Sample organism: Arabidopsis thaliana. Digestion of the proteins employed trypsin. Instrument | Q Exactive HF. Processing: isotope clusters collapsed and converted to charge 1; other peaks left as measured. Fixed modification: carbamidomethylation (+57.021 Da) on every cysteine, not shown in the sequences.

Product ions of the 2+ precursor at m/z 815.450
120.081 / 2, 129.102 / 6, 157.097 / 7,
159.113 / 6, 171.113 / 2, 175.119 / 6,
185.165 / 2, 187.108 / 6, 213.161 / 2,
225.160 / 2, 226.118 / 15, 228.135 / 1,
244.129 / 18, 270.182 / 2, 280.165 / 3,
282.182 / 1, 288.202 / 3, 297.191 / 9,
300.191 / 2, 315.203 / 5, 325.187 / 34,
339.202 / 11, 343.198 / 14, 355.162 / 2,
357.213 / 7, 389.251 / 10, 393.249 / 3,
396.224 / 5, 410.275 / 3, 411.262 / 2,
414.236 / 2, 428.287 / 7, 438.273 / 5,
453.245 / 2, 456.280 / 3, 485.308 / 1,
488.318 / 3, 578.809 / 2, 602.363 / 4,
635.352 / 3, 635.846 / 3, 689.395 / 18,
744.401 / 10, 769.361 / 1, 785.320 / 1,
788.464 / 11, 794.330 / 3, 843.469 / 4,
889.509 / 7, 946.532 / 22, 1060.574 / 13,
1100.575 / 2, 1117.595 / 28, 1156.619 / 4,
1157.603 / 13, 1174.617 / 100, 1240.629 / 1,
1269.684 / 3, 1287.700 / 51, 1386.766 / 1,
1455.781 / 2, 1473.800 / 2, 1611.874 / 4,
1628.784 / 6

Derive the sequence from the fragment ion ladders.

The precursor has m/z 815.450 and charge 2+, which gives a neutral mass of 1628.885 Da.

y ladder as read from the C-terminus, with water plus a proton (19.018) as the base:
y1 175.119: +156.101 = R
y2 288.202: +113.083 = L/I
y3 389.251: +101.049 = T
y4 488.318: +99.067 = V
y5 602.363: +114.045 = N
y6 689.395: +87.032 = S
y7 788.464: +99.069 = V
y8 889.509: +101.045 = T
y9 946.532: +57.023 = G
y10 1060.574: +114.042 = N
y11 1117.595: +57.021 = G
y12 1174.617: +57.022 = G
y13 1287.700: +113.083 = L/I
y14 1386.766: +99.066 = V
y15 1473.800: +87.034 = S
How far from the last y ion to MH+? 156.09 = perhaps R, or G + V (order unknown)

b ions in order from the N-terminus, measured from a proton (1.007):
b? 157.097: +156.090 = perhaps R, or G + V (order unknown)
b? 244.129: +87.032 = S
b? 343.198: +99.069 = V
b? 456.280: +113.082 = L/I
b? 1455.781: +999.501 = unidentified residues
Difference between MH+ less water and the last b ion: 156.10 = R

What the steps support is [gap 156.090]SVLGGNGTVSNVTLR; they leave the rest open. L stands for leucine or isoleucine, which have the same mass.

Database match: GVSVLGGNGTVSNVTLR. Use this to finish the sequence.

GV weighs 156.090, for the gap of 156.090.
Total: 1628.885 Da calculated, 1628.885 Da from the precursor.

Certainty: 0.99
Assignments: 1174.617: y12, 1287.700: y13, 325.187: b4-H2O, 1117.595: y11, 946.532: y9, 244.129: b3, 689.395: y6, 226.118: b3-H2O, 343.198: b4, 1060.574: y10, 788.464: y7, 389.251: y3, 428.287: a5, 157.097: b2, 889.509: y8, 357.213: internal SVLG, 175.119: y1, 187.108: internal VS, 159.113: internal VS-CO, 129.102: a2, 315.203: a4, 438.273: b5-H2O, 602.363: y5, 456.280: b5, 1269.684: y13-H2O, 288.202: y2, 635.846: y13-NH3²⁺, 635.352: y13-H2O²⁺, 488.318: y4, 300.191: internal SVL, 270.182: internal VLG, 213.161: internal VL, 1100.575: y11-NH3, 1473.800: y15, 578.809: y12-H2O²⁺, 185.165: internal VL-CO, 171.113: internal LG, 1455.781: b16, 1386.766: y14, 282.182: internal SVL-H2O, 228.135: internal LGG